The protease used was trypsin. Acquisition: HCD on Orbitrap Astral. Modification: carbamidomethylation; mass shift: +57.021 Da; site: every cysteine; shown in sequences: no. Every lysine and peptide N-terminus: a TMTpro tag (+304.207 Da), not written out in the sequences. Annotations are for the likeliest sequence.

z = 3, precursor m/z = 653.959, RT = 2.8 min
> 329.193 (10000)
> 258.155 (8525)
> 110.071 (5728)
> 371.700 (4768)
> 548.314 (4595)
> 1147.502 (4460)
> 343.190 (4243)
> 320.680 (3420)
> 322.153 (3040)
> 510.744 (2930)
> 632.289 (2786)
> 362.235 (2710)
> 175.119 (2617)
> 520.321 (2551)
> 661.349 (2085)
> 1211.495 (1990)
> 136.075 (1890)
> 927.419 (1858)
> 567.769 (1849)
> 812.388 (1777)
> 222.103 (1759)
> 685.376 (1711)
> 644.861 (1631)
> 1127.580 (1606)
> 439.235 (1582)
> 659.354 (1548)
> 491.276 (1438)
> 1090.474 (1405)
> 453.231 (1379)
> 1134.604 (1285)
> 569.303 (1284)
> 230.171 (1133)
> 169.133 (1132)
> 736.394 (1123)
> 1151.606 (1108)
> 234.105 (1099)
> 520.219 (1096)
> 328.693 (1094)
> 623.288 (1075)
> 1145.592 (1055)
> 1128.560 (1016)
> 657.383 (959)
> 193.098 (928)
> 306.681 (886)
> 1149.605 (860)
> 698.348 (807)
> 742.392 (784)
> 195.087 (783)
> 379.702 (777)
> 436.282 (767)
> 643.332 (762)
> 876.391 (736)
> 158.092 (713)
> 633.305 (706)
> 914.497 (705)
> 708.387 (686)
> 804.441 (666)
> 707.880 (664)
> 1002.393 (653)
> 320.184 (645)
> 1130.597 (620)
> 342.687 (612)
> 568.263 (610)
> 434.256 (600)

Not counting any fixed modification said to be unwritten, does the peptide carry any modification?
Reportable modification: yes; oxidation on M10 and oxidation on M12.

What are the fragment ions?
258.16 y2-CH4SO+
110.07 Imm-H
371.70 b4++
548.31 b2+
343.19 b3++
322.15 y2+
510.74 b6++
632.29 b8++
362.24 b1+
175.12 y1+
520.32 a2+
1211.50 y10-CH4SO+
136.08 Imm-Y
567.77 b7++
685.38 b3+
453.23 b5++
520.22 y4-CH4SO+
623.29 b8-H2O++
657.38 a3+
742.39 b4+
876.39 y7-CH4SO+
158.09 y1-NH3+
633.31 y5-CH4SO+

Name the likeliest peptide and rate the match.
GWHGYDNELM(+15.99)DM(+15.99)R
Certainty: confident, 99%
Lower-ranked matches: n/a

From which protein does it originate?
Glycerophosphocholine cholinephosphodiesterase ENPP6 (ENPP6, Q6UWR7), residues 352 to 364.

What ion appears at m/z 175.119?
At m/z 175.119: y1+, corresponding to the last residue (R), charge 1+.

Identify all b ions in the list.
b1, b2, b3, b4, b5, b6, b7 and b8.